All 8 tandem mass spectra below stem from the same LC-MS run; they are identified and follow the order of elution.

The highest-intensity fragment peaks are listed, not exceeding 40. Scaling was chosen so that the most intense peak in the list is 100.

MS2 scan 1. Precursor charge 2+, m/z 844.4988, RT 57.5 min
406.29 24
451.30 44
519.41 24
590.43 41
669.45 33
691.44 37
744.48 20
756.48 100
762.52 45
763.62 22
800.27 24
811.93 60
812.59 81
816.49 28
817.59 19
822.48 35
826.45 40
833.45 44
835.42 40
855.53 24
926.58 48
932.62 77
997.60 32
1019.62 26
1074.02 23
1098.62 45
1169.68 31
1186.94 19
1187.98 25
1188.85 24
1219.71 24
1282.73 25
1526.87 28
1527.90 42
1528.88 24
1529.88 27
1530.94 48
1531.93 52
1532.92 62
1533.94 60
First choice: [TMTpro]-TLATAAVSSMK[TMTpro], probability 99%
Elemental formula: C61[13C]14H132N14[15N]4O22S
Intensity explained: 56%
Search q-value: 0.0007
Cleavage: one end was not made by the enzyme
Fragment assignments: 451.30 [y1], 669.45 [y3], 756.48 [y4], 855.53 [y5], 926.58 [y6], 997.60 [y7], 1098.62 [y8], 1169.68 [y9], 1282.73 [y10], 406.29 [b1], 519.41 [b2], 590.43 [b3], 691.44 [b4], 762.52 [b5], 833.45 [b6], 932.62 [b7], 1019.62 [b8], 744.48 [b5-H2O], 816.49 [b6-NH3], 1219.71 [b10-H2O], 835.42 [p-H2O 2+], 763.62 [b5 M+1], 817.59 [b6-NH3 M+1]

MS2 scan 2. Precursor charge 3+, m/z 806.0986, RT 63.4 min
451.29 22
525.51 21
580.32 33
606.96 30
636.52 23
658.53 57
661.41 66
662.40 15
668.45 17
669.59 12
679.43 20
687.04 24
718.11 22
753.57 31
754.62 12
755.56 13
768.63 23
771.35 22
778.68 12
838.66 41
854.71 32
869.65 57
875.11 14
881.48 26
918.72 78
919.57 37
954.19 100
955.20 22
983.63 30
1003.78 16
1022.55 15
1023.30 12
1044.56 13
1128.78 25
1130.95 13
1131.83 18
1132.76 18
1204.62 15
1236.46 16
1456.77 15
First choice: [TMTpro]-LIHGPNLYC[Carbamidomethyl]YSDVEK[TMTpro], probability 99%
Elemental formula: C97[13C]14H172N22[15N]4O31S
Intensity explained: 39%
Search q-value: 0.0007
Cleavage: one end was not made by the enzyme
Fragment assignments: 451.29 [y1], 580.32 [y2], 679.43 [y3], 881.48 [y5], 1044.56 [y6], 1204.62 [y7], 875.11 [y12 2+], 668.45 [b3], 525.51 [b7 2+], 606.96 [b8 2+], 687.04 [b9 2+], 768.63 [b10 2+], 869.65 [b12 2+], 983.63 [b14 2+], 918.72 [b13 2+ or b6-H2O]

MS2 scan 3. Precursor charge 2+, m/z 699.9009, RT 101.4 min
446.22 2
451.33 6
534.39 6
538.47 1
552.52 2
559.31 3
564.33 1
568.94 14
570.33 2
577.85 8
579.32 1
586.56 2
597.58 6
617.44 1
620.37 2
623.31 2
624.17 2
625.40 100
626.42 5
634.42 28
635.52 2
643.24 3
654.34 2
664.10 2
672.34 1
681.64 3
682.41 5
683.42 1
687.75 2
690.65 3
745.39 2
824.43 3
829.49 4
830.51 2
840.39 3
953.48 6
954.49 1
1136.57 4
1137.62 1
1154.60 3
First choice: [TMTpro]-YSVWIGGSIL, probability 90%
Elemental formula: C61[13C]7H104N12[15N]2O17
Intensity explained: 10%
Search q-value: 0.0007
Cleavage: one end was not made by the enzyme
Fragment assignments: 446.22 [y5], 559.31 [y6], 654.34 [b3], 840.39 [b4], 953.48 [b5], 1154.60 [b8], 1136.57 [b8-H2O], 954.49 [b5 M+1], 1137.62 [b8-H2O M+1]

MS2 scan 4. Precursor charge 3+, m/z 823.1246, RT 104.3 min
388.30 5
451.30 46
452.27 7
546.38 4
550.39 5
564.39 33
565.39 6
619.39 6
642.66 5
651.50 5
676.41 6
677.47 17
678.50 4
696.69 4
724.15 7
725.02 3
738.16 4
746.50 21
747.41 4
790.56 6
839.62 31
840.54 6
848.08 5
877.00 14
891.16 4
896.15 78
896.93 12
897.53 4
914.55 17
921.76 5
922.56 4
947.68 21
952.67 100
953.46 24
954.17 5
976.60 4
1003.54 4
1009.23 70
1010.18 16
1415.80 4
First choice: [TMTpro]-TTPPC[Carbamidomethyl]EEC[Carbamidomethyl]IVWLLLK[TMTpro], probability 90%
Elemental formula: C100[13C]14H185N21[15N]4O30S2
Intensity explained: 68%
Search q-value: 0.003
Cleavage: one end was not made by the enzyme
Fragment assignments: 451.30 [y1], 564.39 [y2], 677.47 [y3], 790.56 [y4], 976.60 [y5], 746.50 [b10 2+], 839.62 [b11 2+], 896.15 [b12 2+], 952.67 [b13 2+], 1009.23 [b14 2+], 546.38 [y2-H2O], 452.27 [y1 M+1], 565.39 [y2 M+1], 678.50 [y3 M+1]

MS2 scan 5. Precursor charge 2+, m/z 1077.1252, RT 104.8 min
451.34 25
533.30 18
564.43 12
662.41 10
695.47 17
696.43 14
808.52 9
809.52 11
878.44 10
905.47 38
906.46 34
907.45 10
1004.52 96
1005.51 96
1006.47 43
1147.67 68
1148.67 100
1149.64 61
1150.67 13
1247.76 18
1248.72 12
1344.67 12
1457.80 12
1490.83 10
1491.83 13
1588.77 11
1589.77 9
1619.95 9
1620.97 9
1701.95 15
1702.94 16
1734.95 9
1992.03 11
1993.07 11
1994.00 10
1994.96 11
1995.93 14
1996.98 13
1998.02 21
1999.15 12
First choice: [TMTpro]-LDEGWVPLEIMIK[TMTpro] as its M+2 isotope, probability 99%
Elemental formula: C88[13C]14H165N17[15N]4O26S
Intensity explained: 31%
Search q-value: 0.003
Fragment assignments: 451.34 [y1], 564.43 [y2], 695.47 [y3], 808.52 [y4], 1147.67 [y7], 533.30 [b2], 662.41 [b3], 905.47 [b5], 1004.52 [b6]

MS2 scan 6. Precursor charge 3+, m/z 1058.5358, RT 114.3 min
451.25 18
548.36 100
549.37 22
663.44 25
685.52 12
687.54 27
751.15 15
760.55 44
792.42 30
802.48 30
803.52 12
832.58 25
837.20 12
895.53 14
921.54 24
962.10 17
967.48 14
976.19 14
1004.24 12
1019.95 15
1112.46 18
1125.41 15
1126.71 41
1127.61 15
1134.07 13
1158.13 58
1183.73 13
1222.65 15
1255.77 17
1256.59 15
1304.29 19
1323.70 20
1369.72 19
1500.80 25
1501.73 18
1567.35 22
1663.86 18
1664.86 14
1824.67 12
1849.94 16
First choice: [TMTpro]-AIVVDPLNGWMYWTDWEEDPK[TMTpro] as its M+1 isotope, probability 99%
Elemental formula: C136[13C]14H216N28[15N]4O41S
Intensity explained: 69%
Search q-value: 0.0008
Fragment assignments: 451.25 [y1], 548.36 [y2], 663.44 [y3], 792.42 [y4], 921.54 [y5], 1222.65 [y7], 1323.70 [y8], 837.20 [y10 2+], 687.54 [b4], 802.48 [b5], 1183.73 [b9], 1369.72 [b10], 685.52 [b10 2+], 1500.80 [b11], 751.15 [b11 2+], 1663.86 [b12], 832.58 [b12 2+], 1849.94 [b13], 976.19 [b14 2+], 1255.77 [b18 2+], 1304.29 [b19-H2O 2+], 967.48 [b14-H2O 2+ or b14-NH3 2+], 1126.71 [b8 or b16 2+], 549.37 [y2 M+1], 803.52 [b5 M+1], 1501.73 [b11 M+1], 1664.86 [b12 M+1]

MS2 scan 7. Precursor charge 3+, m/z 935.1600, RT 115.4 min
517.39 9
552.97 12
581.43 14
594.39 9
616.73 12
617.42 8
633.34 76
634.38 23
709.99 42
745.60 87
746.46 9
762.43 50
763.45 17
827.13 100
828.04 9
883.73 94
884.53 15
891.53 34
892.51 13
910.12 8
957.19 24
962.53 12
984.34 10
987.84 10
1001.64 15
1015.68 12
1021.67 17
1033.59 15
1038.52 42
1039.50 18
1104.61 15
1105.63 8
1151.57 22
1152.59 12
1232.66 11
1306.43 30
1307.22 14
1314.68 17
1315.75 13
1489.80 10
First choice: [TMTpro]-LATMAGLAAGADAAYIFEEPFTIR, probability 90%
Elemental formula: C122[13C]7H200N28[15N]2O37S
Intensity explained: 88%
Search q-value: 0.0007
Cleavage: one end was not made by the enzyme
Fragment assignments: 633.34 [y5], 762.43 [y6], 891.53 [y7], 1038.52 [y8], 1151.57 [y9], 1314.68 [y10], 962.53 [b7], 1033.59 [b8], 517.39 [b8 2+], 1104.61 [b9], 552.97 [b9 2+], 581.43 [b10 2+], 1232.66 [b11], 709.99 [b13 2+], 1489.80 [b14], 745.60 [b14 2+], 827.13 [b15 2+], 883.73 [b16 2+], 957.19 [b17 2+], 1021.67 [b18 2+], 1015.68 [b8-H2O], 1306.43 [b23-H2O 2+], 634.38 [y5 M+1], 763.45 [y6 M+1], 892.51 [y7 M+1], 1039.50 [y8 M+1], 1105.63 [b9 M+1], 1152.59 [y9 M+1], 1315.75 [y10 M+1]

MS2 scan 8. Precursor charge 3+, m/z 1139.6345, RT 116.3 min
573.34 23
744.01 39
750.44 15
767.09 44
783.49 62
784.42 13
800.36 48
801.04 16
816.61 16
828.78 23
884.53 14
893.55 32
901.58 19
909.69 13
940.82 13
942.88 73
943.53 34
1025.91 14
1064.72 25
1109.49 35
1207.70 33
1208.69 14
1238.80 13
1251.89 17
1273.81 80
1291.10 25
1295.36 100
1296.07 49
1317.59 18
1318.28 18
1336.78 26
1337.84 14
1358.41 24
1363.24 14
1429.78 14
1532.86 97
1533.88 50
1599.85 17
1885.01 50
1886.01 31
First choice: [TMTpro]-LASVLLYSDYGIGEVPVEPLDVPLPSTIR, probability 90%
Elemental formula: C152[13C]7H255N33[15N]2O47
Intensity explained: 59%
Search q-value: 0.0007
Fragment assignments: 573.34 [y5], 783.49 [y7], 1207.70 [y11], 1336.78 [y12], 1532.86 [y14], 767.09 [y14 2+], 816.61 [y15 2+], 909.69 [y17 2+], 901.58 [b6], 1064.72 [b7], 1429.78 [b10], 744.01 [b11 2+], 1599.85 [b12], 893.55 [b14 2+], 1885.01 [b15], 942.88 [b15 2+], 1317.59 [b22 2+], 1238.80 [a9], 884.53 [b14-H2O 2+ or b6-NH3], 784.42 [y7 M+1], 1208.69 [y11 M+1], 1337.84 [y12 M+1], 1533.88 [y14 M+1], 1886.01 [b15 M+1]

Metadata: The sample comes from Homo sapiens. Retina punches were lysed in SDS/TEAB by bead beating and sonication, then S-Trap trypsin digested and TMTpro 16-plex labelled. The mixture was split into 20 online high-pH fractions, then run on low-pH 140-min RP LC on an Orbitrap Eclipse with SPS-MS3. Conditions of this sample: material: retina (macular punch inferior to fovea); mixed in multiplex: post-mortem interval 12 h and 18 h, 7 donors; fraction: high pH fraction 31% acetonitrile. The sample was digested using trypsin. Spectra from Orbitrap Eclipse, fragmentation method CID. Fragments were measured at unit resolution, so match them within 0.5 m/z.